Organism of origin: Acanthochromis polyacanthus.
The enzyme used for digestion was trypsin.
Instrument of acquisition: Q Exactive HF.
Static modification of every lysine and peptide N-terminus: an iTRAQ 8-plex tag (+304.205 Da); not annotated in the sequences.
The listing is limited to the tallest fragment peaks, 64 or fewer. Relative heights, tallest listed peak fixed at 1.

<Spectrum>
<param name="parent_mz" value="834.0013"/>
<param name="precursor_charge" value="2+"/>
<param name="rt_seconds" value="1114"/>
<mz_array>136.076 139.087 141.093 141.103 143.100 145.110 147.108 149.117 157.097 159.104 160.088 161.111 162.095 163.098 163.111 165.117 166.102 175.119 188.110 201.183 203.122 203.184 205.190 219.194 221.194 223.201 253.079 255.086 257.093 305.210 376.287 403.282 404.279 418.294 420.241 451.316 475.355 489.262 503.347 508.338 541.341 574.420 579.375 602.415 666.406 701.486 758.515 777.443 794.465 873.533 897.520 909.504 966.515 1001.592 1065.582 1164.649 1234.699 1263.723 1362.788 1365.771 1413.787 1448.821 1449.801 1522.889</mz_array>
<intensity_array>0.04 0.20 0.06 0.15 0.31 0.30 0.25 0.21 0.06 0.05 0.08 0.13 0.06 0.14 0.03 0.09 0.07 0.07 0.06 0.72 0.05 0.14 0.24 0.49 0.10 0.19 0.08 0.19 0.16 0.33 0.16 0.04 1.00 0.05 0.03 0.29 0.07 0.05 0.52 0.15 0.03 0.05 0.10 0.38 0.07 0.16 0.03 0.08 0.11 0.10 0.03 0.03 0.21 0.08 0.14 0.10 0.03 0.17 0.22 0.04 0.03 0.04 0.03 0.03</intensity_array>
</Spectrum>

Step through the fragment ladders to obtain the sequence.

The precursor ion at m/z 834.0013 carries charge 2+, so its neutral mass is 1665.988 Da.

Reading from the C-terminal end, the y series starts at water plus a proton (19.018):
y1 451.316: +432.298 = K(+304.21)
y2 508.338: +57.022 = G
y3 579.375: +71.037 = A
y4 666.406: +87.031 = S
y5 794.465: +128.059 = Q
y7 966.515: +172.050 = perhaps D + G (order unknown)
y8 1065.582: +99.067 = V
y9 1164.649: +99.067 = V
y10 1263.723: +99.074 = V
Whole peptide (MH+) minus the last y ion: 403.27 = V with the terminal +304.21

From a start of one proton (1.007), the b ions read from the N-terminal end:
b1 404.279: +403.272 = V with the terminal +304.21
b2 503.347: +99.068 = V
b3 602.415: +99.068 = V
b4 701.486: +99.071 = V
b6 873.533: +172.047 = perhaps D + G (order unknown)
b7 1001.592: +128.059 = Q

Sequence with mass gaps: VVVV[172.047]QSAGK.

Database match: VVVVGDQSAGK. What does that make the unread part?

GD accounts for the 172.047 gap (calc. 172.048).
The peptide's calculated mass is 1665.987 Da.

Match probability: 99%
Labelled peaks:
m/z 157.097: int VG
m/z 305.210: cleaved tag
m/z 376.287: a_1+
m/z 404.279: b_1+
m/z 451.316: y_1+
m/z 475.355: a_2+
m/z 503.347: b_2+
m/z 508.338: y_2+
m/z 574.420: a_3+
m/z 579.375: y_3+
m/z 602.415: b_3+
m/z 666.406: y_4+
m/z 701.486: b_4+
m/z 777.443: y_5-NH3+
m/z 794.465: y_5+
m/z 873.533: b_6+
m/z 966.515: y_7+
m/z 1001.592: b_7+
m/z 1065.582: y_8+
m/z 1164.649: y_9+
m/z 1263.723: y_10+